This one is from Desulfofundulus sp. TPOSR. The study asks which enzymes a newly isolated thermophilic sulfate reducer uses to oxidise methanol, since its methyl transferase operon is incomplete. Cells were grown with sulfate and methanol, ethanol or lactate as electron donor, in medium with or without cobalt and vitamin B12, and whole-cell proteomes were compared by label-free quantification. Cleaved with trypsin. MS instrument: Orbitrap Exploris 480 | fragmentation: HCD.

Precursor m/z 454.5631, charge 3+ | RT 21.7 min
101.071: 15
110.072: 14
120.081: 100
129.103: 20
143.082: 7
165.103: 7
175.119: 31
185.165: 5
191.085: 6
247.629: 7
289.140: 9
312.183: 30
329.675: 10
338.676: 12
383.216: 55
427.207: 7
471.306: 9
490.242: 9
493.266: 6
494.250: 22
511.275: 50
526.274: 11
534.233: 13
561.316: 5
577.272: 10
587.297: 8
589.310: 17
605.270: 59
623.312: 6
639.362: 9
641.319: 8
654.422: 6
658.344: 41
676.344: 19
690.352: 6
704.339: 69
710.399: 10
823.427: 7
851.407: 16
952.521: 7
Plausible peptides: unassigned